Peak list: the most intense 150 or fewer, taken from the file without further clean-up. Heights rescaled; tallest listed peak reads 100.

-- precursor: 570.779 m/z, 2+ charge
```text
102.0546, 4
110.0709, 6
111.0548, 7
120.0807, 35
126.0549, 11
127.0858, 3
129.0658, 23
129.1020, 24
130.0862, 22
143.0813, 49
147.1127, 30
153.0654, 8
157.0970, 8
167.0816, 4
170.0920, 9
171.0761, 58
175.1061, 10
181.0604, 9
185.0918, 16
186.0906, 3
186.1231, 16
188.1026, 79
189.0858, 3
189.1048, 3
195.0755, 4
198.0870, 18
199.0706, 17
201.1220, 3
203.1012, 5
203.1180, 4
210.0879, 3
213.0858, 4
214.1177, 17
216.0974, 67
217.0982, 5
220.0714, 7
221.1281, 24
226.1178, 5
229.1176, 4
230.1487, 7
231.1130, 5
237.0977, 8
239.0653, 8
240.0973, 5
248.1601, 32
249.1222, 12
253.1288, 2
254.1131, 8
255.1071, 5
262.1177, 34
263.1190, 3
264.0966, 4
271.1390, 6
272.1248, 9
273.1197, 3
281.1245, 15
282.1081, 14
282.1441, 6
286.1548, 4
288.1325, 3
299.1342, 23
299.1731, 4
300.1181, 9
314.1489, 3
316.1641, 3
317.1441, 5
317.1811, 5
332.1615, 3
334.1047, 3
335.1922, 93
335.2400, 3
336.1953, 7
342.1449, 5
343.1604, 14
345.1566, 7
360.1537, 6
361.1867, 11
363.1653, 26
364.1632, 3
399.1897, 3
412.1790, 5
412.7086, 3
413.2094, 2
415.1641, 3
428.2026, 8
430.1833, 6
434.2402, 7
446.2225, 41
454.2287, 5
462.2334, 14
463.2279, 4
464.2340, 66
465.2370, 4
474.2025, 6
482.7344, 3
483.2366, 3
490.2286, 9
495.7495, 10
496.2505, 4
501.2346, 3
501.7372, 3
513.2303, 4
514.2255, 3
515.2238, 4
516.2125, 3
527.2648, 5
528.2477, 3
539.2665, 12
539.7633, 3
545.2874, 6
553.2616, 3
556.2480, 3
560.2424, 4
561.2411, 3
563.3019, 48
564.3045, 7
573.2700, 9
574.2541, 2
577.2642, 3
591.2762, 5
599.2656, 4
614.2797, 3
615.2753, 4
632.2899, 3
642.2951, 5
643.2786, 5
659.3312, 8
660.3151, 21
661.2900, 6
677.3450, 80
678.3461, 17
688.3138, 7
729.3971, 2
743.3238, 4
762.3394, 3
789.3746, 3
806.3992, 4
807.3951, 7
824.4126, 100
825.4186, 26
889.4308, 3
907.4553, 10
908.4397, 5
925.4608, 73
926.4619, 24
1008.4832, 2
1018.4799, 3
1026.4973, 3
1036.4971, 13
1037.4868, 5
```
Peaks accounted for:
mz,ion
147.1127,y(1)+
248.1601,y(2)+
335.1922,y(3)+
464.2340,y(4)+
563.3019,y(5)+
677.3450,y(6)+
824.4126,y(7)+
412.7086,y(7)++
925.4608,y(8)+
216.0974,b(2)+
317.1441,b(3)+
129.1020,y(1)-H2O+
130.0862,y(1)-NH3+
230.1487,y(2)-H2O+
317.1811,y(3)-H2O+
446.2225,y(4)-H2O+
545.2874,y(5)-H2O+
659.3312,y(6)-H2O+
660.3151,y(6)-NH3+
806.3992,y(7)-H2O+
907.4553,y(8)-H2O+
908.4397,y(8)-NH3+
454.2287,y(8)-H2O++
198.0870,b(2)-H2O+
199.0706,b(2)-NH3+
299.1342,b(3)-H2O+
300.1181,b(3)-NH3+
560.2424,b(5)-H2O+
188.1026,a(2)+
171.0761,int(ST-H2O)
175.1061,int(TT-CO)
185.0918,int(TT-H2O)
186.1231,int(NV-CO)
189.0858,int(ST)
201.1220,int(VE-CO)
203.1012,int(TT)
214.1177,int(NV)
221.1281,int(TF-CO)
229.1176,int(VE)
231.1130,int(TF-H2O)
249.1222,int(TF)
262.1177,int(FN)
343.1604,int(NVE)
345.1566,int(TFN-H2O)
361.1867,int(FNV)
363.1653,int(TFN)
462.2334,int(TFNV)
490.2286,int(FNVE)
102.0546,imm E
120.0807,imm F
189.1048,a(2)+ 13C
217.0982,b(2)+ 13C
263.1190,int(FN) 13C
336.1953,y(3)+ 13C
413.2094,y(7)++ 13C
465.2370,y(4)+ 13C
561.2411,b(5)-H2O+ 13C
564.3045,y(5)+ 13C
678.3461,y(6)+ 13C
825.4186,y(7)+ 13C
926.4619,y(8)+ 13C
Rank 1: NTTFNVESTK
Posterior probability: 99%
Modifications: none; Monoisotopic mass: 1139.5459 Da; Intensity explained: 72%; Cleavages seen: 8 of 9

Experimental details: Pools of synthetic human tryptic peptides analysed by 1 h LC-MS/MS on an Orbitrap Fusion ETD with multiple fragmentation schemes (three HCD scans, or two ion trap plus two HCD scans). Recorded for this sample: run type: standard. The method of fragmentation was HCD. Material: synthetic peptides.